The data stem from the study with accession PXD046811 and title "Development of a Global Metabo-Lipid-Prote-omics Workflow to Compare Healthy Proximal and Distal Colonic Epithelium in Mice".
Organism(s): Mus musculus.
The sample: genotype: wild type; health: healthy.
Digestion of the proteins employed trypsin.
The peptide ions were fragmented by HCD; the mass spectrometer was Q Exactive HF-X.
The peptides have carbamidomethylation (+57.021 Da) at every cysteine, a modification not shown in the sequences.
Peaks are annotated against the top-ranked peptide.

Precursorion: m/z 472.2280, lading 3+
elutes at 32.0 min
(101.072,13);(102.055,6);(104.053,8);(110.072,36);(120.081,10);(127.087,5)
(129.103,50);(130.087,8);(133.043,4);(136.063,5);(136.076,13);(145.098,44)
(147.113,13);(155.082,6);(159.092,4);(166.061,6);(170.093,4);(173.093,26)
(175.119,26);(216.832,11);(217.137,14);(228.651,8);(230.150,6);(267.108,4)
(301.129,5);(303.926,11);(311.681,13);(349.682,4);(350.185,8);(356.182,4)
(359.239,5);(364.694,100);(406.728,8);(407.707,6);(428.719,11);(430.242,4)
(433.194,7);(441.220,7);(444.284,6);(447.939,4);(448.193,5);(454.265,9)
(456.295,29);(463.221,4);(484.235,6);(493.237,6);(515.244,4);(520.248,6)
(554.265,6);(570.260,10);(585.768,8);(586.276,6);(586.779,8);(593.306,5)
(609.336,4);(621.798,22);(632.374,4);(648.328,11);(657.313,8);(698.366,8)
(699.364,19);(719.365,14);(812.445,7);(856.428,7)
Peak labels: 147.11 y1, 648.33 y7, 719.37 y8, 856.43 y9, 428.72 y9(2+), 493.24 y10(2+), 586.28 y11(2+), 621.80 y12(2+), 657.31 y13(2+), 173.09 b2, 129.10 y1-18, 130.09 y1-17, 484.24 y10-18(2+), 155.08 b2-18, 145.10 a2, 102.06 Imm-E, 110.07 Imm-H, 159.09 Imm-W, 586.78 y11(2+)+i
Leading candidate: TAAWEHAGGNTTAK
Chance of being right: 99%
PTMs: none | Error: -1.1 ppm | Bonds covered: 8 of 13 | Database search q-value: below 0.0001 | Precursor neutral mass: 1413.662 Da | Order taken from the database: G8-A13